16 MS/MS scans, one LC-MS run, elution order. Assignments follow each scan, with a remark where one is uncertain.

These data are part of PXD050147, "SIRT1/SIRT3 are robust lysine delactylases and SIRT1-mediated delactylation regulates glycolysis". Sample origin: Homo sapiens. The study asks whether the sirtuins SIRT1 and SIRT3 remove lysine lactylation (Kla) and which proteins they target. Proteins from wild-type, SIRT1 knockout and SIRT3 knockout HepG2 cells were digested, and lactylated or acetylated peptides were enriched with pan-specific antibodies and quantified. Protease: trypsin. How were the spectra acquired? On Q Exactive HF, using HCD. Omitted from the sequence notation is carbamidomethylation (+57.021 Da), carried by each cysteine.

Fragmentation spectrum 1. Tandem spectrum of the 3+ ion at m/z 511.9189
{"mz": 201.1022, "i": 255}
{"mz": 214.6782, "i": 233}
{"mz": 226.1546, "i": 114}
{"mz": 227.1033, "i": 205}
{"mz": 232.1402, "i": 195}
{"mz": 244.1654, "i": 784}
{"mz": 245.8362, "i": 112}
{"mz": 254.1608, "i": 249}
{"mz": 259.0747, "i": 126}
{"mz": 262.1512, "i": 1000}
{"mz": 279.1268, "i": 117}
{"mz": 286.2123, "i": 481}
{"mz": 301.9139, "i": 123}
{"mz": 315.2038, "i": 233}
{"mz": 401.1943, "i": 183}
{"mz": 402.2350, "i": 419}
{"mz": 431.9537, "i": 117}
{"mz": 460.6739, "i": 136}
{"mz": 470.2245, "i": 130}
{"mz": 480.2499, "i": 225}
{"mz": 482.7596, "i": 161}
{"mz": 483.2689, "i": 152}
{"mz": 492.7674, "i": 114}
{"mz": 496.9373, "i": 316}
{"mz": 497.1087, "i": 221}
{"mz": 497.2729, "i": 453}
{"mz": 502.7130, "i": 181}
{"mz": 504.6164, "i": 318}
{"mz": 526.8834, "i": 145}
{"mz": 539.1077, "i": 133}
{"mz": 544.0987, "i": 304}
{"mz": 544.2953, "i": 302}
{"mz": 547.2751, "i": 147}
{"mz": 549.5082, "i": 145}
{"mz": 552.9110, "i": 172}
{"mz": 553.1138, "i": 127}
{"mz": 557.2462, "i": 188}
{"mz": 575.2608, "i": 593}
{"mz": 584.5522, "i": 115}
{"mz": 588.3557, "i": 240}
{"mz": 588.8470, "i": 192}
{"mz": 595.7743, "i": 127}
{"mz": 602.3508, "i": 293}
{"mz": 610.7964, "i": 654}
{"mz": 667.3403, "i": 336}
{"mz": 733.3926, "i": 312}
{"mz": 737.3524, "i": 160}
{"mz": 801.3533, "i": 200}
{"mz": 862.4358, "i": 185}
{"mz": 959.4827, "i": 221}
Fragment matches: 244.1654 y2; 315.2038 y3; 402.2350 y4; 602.3508 y5; 733.3926 y6; 862.4358 y7; 959.4827 y8; 480.2499 y8^2; 254.1608 b2; 401.1943 b3; 201.1022 b3^2; 575.2608 b5; 801.3533 b7; 226.1546 y2-H2O; 470.2245 b4-H2O; 557.2462 b5-H2O; 279.1268 b5-H2O^2
Top candidate: RPM[Oxidation]SSPEMK[Lactyl]SAPK (confidence 75%)

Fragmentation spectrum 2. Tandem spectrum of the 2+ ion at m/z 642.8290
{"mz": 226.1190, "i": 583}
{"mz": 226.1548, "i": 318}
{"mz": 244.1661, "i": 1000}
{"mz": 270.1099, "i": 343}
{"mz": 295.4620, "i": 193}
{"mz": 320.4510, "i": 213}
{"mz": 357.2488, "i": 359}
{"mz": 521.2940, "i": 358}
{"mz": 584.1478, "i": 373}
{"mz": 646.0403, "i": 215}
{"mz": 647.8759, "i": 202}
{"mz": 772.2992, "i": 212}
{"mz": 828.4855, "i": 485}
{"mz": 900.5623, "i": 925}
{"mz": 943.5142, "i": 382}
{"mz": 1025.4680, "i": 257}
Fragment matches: 244.1661 y2; 357.2488 y3; 828.4855 y7; 943.5142 y8; 226.1548 y2-H2O; 270.1099 GPD internal
Top candidate: GEGPDGDVK[Lactyl]LPK selected as M+1 (confidence 40%)

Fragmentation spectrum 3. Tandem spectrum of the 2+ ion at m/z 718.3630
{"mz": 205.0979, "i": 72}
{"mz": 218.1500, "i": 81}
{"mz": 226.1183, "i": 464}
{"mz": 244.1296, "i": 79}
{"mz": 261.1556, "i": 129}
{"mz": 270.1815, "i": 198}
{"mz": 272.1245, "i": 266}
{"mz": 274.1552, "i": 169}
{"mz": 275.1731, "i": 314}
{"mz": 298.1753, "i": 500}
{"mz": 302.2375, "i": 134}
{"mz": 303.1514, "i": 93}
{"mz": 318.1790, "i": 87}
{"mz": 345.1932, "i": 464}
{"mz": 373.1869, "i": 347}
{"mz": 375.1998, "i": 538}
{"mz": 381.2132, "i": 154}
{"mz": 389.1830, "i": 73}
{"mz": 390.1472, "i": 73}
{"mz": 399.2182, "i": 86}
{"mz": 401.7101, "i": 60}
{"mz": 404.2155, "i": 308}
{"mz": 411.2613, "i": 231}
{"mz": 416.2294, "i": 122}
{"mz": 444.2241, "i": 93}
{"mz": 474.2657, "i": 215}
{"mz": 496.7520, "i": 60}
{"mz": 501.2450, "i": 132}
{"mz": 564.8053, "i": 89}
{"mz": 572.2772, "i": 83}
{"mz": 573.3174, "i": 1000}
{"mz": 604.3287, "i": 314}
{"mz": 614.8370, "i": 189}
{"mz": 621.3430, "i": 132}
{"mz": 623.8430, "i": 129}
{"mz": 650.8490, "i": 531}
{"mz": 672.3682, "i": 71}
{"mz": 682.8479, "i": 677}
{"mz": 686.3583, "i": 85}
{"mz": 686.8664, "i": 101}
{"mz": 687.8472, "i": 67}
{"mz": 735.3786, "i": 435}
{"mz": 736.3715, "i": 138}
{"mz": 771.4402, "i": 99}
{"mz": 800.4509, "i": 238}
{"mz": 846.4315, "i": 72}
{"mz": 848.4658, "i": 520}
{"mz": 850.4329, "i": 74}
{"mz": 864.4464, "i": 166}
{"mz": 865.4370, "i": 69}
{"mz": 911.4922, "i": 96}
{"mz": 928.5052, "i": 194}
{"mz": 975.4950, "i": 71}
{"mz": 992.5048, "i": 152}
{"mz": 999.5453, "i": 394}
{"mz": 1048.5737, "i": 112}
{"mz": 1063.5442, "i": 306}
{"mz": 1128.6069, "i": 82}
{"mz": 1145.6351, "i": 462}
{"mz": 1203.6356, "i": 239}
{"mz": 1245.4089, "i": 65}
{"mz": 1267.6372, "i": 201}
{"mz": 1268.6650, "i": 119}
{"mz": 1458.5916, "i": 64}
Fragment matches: 218.1500 y2; 275.1731 y3; 404.2155 y4; 604.3287 y5; 864.4464 y7; 992.5048 y8; 496.7520 y8^2; 1063.5442 y9; 1267.6372 y11; 682.8479 y12^2; 226.1183 b3; 373.1869 b4; 444.2241 b5; 572.2772 b6; 800.4509 y7-CH4SO; 846.4315 y7-H2O; 928.5052 y8-CH4SO; 999.5453 y9-CH4SO; 1203.6356 y11-CH4SO; 650.8490 y12-CH4SO^2; 345.1932 a4; 416.2294 a5; 389.1830 QM[Oxidation]L internal; 501.2450 PGFAQ internal
Top candidate: APGFAQM[Oxidation]LK[Lactyl]EGAK (confidence 75%)

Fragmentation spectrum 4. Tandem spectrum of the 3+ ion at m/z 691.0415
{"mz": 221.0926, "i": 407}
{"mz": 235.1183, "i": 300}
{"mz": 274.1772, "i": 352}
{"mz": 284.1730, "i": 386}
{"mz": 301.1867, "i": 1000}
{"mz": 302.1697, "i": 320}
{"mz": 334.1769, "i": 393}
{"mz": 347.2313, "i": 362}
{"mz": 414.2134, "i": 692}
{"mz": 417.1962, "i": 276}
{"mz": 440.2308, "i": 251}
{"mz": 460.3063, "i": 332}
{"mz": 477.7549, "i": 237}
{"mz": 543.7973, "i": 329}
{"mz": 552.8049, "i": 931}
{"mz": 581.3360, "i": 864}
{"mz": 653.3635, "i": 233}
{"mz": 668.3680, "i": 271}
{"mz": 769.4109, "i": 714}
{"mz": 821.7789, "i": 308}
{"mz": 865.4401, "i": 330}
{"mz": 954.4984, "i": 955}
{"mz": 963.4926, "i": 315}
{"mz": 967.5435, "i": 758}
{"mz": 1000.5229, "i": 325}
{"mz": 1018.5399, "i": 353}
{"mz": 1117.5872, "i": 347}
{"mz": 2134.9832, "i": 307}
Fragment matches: 284.1730 y2; 581.3360 y4; 668.3680 y5; 769.4109 y6; 954.4984 y8; 477.7549 y8^2; 221.0926 b2; 334.1769 b3; 1018.5399 b9; 1117.5872 b10; 440.2308 y7-H2O^2; 1000.5229 b9-H2O; 414.2134 IYH internal
Top candidate: YGLIYHASLVGQTSPK[Lactyl]HK (confidence 40%)

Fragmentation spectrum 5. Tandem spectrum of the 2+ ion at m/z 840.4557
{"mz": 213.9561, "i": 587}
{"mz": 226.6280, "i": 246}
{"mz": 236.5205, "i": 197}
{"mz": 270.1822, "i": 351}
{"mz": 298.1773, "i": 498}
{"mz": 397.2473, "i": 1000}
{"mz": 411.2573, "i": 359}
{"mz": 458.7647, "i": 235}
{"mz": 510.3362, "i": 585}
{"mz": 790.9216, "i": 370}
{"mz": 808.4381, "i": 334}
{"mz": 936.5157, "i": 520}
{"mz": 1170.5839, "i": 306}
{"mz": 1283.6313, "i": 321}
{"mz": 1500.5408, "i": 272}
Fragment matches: 936.5157 y8; 790.9216 y13^2; 397.2473 b3; 510.3362 b4; 1170.5839 b10; 1283.6313 b11; 270.1822 PK[Lactyl]-CO internal; 298.1773 PK[Lactyl] internal
Top candidate: VPK[Lactyl]ISM[Oxidation]PDVDLHLK (confidence 40%)

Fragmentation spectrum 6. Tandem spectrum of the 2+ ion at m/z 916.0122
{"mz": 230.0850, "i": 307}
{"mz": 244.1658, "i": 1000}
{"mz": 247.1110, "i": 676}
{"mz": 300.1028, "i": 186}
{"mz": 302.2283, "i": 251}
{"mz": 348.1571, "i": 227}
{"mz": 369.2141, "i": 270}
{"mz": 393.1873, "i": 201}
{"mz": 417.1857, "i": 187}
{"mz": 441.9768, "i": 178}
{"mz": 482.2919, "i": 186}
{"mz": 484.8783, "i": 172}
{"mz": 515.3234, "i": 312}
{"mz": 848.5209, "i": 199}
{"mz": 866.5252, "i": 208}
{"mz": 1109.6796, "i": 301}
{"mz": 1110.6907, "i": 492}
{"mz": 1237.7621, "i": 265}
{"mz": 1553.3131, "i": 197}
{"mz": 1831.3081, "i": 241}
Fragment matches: 244.1658 y2; 515.3234 y5; 1109.6796 y10; 1237.7621 y12; 247.1110 b2; 348.1571 b3; 417.1857 b4-H2O; 369.2141 PAK[Lactyl] internal; 1110.6907 y10+i
Top candidate: VM[Oxidation]TSGTGAPAK[Lactyl]IITAVPK selected as M+1 (confidence 40%)

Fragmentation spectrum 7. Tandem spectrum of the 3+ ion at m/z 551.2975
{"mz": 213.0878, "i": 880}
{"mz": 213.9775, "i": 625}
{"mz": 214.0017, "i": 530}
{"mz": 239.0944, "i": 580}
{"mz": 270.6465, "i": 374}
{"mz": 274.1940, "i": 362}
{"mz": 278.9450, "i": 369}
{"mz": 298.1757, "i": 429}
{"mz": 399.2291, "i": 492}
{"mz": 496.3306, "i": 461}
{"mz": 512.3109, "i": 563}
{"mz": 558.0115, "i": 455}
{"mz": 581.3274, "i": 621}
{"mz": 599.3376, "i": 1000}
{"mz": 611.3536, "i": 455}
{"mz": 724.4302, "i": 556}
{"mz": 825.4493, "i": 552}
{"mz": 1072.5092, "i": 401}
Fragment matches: none made
Top candidate: no reliable match

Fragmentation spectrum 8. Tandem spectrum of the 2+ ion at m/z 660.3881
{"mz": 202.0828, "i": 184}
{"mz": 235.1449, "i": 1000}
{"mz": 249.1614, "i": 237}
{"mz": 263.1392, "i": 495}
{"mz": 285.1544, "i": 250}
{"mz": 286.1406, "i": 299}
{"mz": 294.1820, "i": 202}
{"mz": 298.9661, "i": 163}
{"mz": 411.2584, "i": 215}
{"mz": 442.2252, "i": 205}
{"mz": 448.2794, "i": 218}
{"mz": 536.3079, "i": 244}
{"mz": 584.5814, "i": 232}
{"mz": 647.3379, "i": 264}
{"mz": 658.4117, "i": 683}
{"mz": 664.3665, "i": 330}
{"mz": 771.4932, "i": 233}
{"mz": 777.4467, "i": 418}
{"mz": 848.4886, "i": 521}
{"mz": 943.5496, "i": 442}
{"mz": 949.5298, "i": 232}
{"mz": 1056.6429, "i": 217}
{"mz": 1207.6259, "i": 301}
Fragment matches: 448.2794 y3; 658.4117 y5; 771.4932 y6; 943.5496 y8; 1056.6429 y9; 263.1392 b2; 536.3079 b9^2; 235.1449 a2; 286.1406 LGD internal; 411.2584 PLK[Lactyl] internal
Top candidate: VYLGDIPLK[Lactyl]TK selected as M+1 (confidence 85%)
Formula: C62H103N13O18; Monoisotopic mass: 1317.7544 Da; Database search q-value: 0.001; Organism: Homo sapiens; Order not shown by the fragments: V1-Y2, G4-D5, P7-L8, T10-K11

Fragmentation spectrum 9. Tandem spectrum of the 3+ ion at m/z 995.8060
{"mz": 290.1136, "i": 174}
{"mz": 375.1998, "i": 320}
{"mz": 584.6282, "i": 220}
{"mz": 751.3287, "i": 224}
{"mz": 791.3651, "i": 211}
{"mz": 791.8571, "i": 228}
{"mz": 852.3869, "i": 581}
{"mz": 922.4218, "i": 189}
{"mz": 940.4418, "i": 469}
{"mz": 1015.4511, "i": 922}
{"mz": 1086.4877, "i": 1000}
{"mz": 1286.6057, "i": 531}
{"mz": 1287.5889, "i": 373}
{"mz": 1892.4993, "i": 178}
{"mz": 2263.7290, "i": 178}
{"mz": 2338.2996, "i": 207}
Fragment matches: 375.1998 y3; 852.3869 y7; 1015.4511 y8; 1086.4877 y9; 1286.6057 y10; 940.4418 b9; 922.4218 b9-H2O; 791.3651 b16-H2O^2
Top candidate: LSLEGDHSTPPSAYGSVK[Lactyl]AYTNFDAER selected as M+1 (confidence 40%)

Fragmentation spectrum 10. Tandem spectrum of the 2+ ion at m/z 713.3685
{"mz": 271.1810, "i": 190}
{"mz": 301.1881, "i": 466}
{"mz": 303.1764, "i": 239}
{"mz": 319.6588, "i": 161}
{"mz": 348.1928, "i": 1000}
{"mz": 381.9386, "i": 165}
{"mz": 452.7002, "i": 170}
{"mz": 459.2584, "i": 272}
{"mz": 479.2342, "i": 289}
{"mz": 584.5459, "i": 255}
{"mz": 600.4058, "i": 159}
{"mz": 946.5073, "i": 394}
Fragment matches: 301.1881 y3; 459.2584 y5; 946.5073 y10; 348.1928 b2; 479.2342 b3
Top candidate: FK[Lactyl]MPSFGVSAPGK selected as M+1 (confidence 40%)

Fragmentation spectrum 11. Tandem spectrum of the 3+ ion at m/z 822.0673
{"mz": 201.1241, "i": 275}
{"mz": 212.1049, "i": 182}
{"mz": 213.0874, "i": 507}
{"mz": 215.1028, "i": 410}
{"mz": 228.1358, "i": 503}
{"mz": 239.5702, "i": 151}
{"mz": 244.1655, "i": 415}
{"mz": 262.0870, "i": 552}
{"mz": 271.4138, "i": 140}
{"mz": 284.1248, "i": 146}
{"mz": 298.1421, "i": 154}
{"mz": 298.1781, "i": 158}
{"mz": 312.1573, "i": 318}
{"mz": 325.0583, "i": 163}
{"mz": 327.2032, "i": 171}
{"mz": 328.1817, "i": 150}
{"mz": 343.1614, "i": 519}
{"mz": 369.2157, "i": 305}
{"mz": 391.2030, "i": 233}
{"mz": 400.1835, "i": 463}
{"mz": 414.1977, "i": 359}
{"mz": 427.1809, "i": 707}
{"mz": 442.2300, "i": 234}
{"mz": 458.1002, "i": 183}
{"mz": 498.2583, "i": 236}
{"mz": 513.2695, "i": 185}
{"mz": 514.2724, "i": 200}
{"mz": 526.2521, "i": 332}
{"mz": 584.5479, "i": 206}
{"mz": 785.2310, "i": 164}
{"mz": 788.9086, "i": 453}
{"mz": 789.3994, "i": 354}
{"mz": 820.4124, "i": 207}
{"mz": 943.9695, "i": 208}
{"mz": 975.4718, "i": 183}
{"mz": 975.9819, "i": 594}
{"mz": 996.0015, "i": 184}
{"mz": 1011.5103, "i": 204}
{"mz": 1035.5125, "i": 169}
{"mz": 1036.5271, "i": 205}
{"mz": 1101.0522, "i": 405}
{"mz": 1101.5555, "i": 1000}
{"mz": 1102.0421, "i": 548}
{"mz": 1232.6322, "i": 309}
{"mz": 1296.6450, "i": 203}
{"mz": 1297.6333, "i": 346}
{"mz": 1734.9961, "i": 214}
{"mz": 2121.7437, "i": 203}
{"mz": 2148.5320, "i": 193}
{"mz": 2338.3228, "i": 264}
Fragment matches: 244.1655 y2; 391.2030 y3; 514.2724 y7^2; 1296.6450 y10; 975.9819 y16^2; 215.1028 b2; 328.1817 b3; 442.2300 b4; 513.2695 b5; 327.2032 y3-CH4SO; 943.9695 y16-CH4SO^2
Top candidate: VDINAPDVDVQ[Deamidated]GPDWHLK[Lactyl]M[Oxidation]PK selected as M+1 (confidence 35%); else VDINAPDVDVQGPDWHLK[Lactyl]M[Oxidation]PK selected as M+2 (confidence 5%)

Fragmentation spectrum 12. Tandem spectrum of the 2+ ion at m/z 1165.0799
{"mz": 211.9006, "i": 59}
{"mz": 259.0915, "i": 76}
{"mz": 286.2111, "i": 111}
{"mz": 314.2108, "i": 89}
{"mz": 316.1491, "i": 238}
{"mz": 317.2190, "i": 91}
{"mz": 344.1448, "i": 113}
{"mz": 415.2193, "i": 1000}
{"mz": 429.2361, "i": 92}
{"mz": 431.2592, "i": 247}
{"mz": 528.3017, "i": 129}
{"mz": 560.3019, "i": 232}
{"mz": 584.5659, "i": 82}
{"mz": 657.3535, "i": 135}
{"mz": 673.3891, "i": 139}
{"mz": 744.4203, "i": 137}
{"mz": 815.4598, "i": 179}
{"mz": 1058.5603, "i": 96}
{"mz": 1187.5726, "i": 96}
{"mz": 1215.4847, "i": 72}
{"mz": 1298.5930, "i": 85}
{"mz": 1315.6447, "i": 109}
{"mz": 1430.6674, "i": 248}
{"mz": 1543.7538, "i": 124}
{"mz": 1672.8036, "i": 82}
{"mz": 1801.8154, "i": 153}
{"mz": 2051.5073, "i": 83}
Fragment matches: 317.2190 y3; 431.2592 y4; 560.3019 y5; 673.3891 y6; 744.4203 y7; 815.4598 y8; 1058.5603 y10; 1187.5726 y11; 1315.6447 y12; 1430.6674 y13; 1543.7538 y14; 1672.8036 y15; 1801.8154 y16; 415.2193 b3; 528.3017 b4; 657.3535 b5; 259.0915 EE internal; 316.1491 DK[Lactyl] internal; 429.2361 DK[Lactyl]I internal
Top candidate: VDK[Lactyl]IEELDQENEAALENGIK (confidence 75%)

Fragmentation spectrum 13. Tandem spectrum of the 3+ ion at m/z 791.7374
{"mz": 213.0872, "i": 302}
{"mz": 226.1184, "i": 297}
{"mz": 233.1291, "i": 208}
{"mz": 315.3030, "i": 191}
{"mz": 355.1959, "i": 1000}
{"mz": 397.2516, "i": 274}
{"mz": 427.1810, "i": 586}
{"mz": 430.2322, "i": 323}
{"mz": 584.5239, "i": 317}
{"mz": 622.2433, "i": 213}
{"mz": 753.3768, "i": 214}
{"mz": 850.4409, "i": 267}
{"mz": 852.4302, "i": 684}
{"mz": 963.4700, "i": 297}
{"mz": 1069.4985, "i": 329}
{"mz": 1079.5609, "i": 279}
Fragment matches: 397.2516 y3; 852.4302 y7; 1079.5609 y9; 753.3768 y13^2; 355.1959 b3; 963.4700 y8-NH3; 850.4409 b8-NH3; 213.0872 PD internal; 427.1810 PDVD internal
Top candidate: GPK[Lactyl]VDINAPDVDVQGPDWHLK selected as M+1 (confidence 40%)

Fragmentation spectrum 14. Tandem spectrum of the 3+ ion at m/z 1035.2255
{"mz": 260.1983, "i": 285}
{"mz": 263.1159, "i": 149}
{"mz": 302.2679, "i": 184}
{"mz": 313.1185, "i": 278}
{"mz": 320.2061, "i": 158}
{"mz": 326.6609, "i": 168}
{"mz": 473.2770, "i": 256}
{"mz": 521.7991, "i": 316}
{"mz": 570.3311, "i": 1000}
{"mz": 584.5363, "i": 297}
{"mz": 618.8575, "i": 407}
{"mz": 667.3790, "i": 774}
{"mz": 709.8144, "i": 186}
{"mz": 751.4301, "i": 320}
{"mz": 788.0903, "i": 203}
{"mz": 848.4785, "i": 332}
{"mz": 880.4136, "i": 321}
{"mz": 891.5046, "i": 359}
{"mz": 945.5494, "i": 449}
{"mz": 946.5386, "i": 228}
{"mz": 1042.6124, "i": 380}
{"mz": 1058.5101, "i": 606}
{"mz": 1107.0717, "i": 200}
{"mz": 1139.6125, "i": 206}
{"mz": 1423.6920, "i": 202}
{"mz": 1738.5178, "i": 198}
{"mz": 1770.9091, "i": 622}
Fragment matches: 260.1983 y2; 751.4301 y7; 848.4785 y8; 945.5494 y9; 473.2770 y9^2; 1042.6124 y10; 521.7991 y10^2; 618.8575 y12^2; 667.3790 y13^2; 1107.0717 y21^2; 570.3311 b6; 891.5046 b9; 1423.6920 b14; 1770.9091 b17
Top candidate: LGAAK[Lactyl]GALHPGCFAPLHPPPPPPPPPAELK (confidence 30%)

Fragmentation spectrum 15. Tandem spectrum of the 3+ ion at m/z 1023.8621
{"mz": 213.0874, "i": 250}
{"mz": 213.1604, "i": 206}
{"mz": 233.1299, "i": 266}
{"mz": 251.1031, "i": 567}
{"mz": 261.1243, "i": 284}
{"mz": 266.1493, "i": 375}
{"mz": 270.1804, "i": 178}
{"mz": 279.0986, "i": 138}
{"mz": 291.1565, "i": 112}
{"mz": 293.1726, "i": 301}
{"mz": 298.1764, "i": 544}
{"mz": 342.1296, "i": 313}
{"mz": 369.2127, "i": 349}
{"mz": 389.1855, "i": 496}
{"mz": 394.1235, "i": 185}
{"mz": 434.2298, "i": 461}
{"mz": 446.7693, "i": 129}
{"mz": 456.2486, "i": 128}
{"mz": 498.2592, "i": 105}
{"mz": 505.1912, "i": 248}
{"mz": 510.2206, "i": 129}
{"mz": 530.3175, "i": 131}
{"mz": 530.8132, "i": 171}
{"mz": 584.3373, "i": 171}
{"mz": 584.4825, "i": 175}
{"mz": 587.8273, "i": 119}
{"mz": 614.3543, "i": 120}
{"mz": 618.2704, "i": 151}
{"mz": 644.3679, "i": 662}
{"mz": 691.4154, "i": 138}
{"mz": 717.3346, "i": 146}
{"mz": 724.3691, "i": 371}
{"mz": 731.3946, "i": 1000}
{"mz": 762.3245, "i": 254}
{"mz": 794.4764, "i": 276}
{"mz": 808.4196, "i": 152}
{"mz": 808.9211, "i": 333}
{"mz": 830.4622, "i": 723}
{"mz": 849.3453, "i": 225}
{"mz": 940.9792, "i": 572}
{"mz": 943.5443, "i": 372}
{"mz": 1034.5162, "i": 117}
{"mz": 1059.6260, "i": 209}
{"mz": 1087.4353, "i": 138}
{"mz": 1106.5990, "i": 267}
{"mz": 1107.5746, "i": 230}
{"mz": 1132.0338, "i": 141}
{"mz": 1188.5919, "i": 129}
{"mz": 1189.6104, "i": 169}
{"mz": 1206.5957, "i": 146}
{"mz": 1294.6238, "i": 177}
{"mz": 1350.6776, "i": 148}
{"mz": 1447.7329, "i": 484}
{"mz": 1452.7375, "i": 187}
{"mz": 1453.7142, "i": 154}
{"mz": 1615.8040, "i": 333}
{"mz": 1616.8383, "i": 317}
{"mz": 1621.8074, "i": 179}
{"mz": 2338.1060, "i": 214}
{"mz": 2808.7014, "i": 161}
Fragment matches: 434.2298 y4; 644.3679 y6; 731.3946 y7; 830.4622 y8; 943.5443 y9; 1106.5990 y10; 1350.6776 y12; 1447.7329 y13; 724.3691 y13^2; 1615.8040 y15; 808.4196 y15^2; 940.9792 y18^2; 279.0986 b2; 394.1235 b3; 762.3245 b6; 1452.7375 b13; 251.1031 a2; 213.0874 DP internal; 213.1604 LV internal; 266.1493 PPA internal; 270.1804 PK[Lactyl]-CO internal; 298.1764 PK[Lactyl] internal; 342.1296 PDE internal; 369.2127 PK[Lactyl]A internal; 456.2486 PK[Lactyl]AS internal; 498.2592 PITGE internal; 505.1912 PDEY internal; 510.2206 PAPDE internal; 584.3373 PK[Lactyl]ASK internal; 808.9211 y15^2+i
Top candidate: DYDPK[Lactyl]ASKPLPPAPAPDEYLVSPITGEK selected as M+2 (confidence 35%)

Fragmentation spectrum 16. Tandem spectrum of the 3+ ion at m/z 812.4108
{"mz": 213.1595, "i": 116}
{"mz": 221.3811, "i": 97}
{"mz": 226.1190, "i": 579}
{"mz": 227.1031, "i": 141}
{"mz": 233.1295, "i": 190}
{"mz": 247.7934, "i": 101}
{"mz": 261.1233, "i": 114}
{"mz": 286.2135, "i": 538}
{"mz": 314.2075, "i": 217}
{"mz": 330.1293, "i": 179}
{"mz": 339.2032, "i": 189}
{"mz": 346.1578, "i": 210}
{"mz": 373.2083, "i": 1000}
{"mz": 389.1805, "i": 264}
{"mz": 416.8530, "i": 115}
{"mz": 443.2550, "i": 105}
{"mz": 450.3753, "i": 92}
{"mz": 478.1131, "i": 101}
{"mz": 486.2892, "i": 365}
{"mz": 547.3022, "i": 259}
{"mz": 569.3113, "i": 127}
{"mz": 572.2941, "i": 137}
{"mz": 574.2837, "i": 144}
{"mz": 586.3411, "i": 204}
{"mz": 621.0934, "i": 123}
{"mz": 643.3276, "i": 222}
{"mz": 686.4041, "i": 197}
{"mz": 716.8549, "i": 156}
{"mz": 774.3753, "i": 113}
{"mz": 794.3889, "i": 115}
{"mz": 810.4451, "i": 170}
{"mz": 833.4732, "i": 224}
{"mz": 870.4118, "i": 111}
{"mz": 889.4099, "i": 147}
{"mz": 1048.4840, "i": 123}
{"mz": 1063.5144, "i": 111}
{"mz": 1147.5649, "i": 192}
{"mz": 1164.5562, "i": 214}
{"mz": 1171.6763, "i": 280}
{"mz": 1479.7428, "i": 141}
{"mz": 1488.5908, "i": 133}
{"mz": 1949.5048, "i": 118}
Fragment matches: 373.2083 y3; 486.2892 y4; 686.4041 y6; 833.4732 y7; 1171.6763 y10; 586.3411 y10^2; 314.2075 b2; 443.2550 b3; 572.2941 b4; 643.3276 b5; 774.3753 b6; 889.4099 b7; 286.2135 a2; 213.1595 VL internal; 226.1190 PQ internal; 227.1031 PE internal; 330.1293 EEA internal; 339.2032 PQL internal
Top candidate: K[Lactyl]IEEAMDGSETPQLFTVLPEK selected as M+1 (confidence 90%)
Formula: C107H172N24O38S; Monoisotopic mass: 2433.1985 Da; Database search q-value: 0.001; Organism: Homo sapiens; Order not shown by the fragments: K1-I2, G8-T11, P12-L14, T16-V17, P19-K21